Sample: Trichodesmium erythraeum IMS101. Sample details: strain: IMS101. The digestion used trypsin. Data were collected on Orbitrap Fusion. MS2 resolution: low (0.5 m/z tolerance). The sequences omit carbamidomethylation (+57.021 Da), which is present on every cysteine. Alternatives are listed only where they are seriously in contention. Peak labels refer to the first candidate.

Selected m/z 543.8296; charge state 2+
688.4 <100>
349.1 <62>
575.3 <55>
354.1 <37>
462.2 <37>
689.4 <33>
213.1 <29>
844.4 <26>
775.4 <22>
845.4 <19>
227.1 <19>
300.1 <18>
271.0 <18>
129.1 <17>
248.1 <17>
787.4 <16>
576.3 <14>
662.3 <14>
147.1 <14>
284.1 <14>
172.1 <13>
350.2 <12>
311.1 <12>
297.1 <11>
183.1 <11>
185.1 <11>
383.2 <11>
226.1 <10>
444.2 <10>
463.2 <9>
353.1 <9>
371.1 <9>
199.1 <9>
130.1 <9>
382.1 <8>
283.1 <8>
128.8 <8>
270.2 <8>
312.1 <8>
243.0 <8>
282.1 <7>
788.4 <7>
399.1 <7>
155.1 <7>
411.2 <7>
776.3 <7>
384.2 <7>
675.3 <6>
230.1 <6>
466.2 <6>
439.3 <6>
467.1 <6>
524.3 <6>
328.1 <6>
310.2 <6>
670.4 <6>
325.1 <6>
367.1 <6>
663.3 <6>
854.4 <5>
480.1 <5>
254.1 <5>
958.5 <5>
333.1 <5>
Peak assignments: 147.1 y1+, 349.1 y3+, 462.2 y4+, 575.3 y5+, 688.4 y6+, 844.4 y7+, 243.0 b2+, 399.1 b3+, 129.1 y1-H2O+, 444.2 y4-H2O+, 670.4 y6-H2O+, 226.1 b2-NH3+, 382.1 b3-NH3+, 371.1 a3+, 350.2 y3+ M+1, 463.2 y4+ M+1, 576.3 y5+ M+1, 689.4 y6+ M+1
Top candidate: ELRIILDSK (95%)
Mods: none | Chemical formula: C48H87N13O15 | Matched intensity: 47% | Bonds covered: 6 of 8 | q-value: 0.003 | From protein: Putative signal transduction protein with Nacht domain (Tery_2498, Q111W9) | Peptide ends: one end was not made by the enzyme | Stretches of unproven order: E1-L2, D7-S8